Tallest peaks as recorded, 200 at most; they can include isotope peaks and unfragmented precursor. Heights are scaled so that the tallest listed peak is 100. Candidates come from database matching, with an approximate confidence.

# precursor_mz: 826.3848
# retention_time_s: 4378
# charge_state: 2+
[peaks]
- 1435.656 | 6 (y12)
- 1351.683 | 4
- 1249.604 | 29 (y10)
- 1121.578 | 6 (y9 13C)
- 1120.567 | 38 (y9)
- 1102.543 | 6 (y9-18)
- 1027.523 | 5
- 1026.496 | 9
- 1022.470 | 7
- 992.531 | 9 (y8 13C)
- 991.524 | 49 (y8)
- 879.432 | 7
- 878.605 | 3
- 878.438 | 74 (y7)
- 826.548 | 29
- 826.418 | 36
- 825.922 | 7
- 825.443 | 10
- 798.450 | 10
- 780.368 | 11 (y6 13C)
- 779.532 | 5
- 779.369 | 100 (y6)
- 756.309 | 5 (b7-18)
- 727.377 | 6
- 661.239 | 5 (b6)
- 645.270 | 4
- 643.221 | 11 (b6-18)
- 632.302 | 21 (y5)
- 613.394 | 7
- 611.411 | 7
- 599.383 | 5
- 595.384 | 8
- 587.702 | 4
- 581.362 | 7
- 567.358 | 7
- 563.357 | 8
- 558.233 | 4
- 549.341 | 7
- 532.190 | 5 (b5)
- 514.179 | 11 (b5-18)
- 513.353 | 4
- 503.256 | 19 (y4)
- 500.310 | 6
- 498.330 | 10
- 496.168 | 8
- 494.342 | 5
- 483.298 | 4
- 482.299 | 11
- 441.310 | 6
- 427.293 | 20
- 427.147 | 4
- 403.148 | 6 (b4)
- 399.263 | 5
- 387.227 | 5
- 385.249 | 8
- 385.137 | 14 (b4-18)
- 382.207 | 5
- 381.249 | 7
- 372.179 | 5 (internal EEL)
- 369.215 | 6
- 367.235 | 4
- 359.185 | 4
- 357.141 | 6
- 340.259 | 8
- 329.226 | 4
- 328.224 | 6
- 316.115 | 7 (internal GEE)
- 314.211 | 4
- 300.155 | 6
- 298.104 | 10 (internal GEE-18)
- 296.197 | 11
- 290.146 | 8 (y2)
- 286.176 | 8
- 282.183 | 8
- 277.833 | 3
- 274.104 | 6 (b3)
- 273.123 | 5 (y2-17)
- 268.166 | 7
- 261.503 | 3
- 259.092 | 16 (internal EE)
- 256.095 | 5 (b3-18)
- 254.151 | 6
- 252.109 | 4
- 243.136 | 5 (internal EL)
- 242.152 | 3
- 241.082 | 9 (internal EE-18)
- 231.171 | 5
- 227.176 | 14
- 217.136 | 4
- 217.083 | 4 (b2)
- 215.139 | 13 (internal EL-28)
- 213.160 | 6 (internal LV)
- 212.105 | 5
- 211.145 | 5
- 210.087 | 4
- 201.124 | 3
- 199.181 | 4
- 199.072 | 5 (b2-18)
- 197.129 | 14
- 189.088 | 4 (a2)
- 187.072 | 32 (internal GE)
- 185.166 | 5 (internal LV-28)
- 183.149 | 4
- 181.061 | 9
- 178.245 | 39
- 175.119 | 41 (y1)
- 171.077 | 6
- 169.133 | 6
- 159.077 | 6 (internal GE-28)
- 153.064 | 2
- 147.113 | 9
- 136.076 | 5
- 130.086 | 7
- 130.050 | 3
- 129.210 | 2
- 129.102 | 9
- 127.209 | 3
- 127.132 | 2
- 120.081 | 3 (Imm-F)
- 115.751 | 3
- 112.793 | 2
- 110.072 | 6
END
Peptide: ESGEEELVFENVDR
Assignment confidence: very likely, 90%
Modifications: none
Calculated monoisotopic mass: 1650.7373 Da
Neutral mass: 1650.755 Da

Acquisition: Taxon: Moorella thermoacetica ATCC 39073. Sample details: strain: ATCC 39073. The enzyme used for digestion was trypsin. Spectra from Orbitrap Fusion Lumos, fragmentation method HCD.